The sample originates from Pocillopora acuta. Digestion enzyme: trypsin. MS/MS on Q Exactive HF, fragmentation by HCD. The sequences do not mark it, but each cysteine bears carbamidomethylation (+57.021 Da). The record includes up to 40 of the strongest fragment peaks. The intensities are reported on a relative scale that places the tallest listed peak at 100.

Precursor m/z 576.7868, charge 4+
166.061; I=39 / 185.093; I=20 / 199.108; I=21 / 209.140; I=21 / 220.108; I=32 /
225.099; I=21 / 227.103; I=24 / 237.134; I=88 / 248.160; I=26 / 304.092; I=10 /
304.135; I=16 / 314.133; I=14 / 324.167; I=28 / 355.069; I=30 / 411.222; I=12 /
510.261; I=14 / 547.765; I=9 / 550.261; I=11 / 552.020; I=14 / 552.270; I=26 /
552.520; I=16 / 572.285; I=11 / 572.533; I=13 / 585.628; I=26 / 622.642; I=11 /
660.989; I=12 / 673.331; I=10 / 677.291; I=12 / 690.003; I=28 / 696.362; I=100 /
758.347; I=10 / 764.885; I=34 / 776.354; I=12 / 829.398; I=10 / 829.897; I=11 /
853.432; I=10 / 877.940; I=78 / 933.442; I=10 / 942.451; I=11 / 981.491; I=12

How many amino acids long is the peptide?
20 residues long.

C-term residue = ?
Lysine, written K.

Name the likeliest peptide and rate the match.
  VHSPEPEHPLRGDLAEEYTK - secure

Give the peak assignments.
int(SP) 185.09, int(PE-CO) 199.11, a(2) 209.14, int(HS) 225.10, int(PE) 227.10, b(2) 237.13, y(2) 248.16, int(SPE) 314.13, b(3) 324.17, y(3) 411.22, y(13)+++ 510.26, b(5) 550.26, y(19)++++ 552.02, y(19)++++ iso1 552.27, y(19)++++ iso2 552.52, precursor-H2O++++ 572.29, precursor-NH3++++ 572.53, y(15)+++ 585.63, y(17)+++ 660.99, y(18)+++ 690.00, y(12)++ 696.36, b(7)-H2O 758.35, y(13)++ 764.89, b(7) 776.35, y(7) 853.43, y(15)++ 877.94, y(16)-H2O++ 933.44, y(16)++ 942.45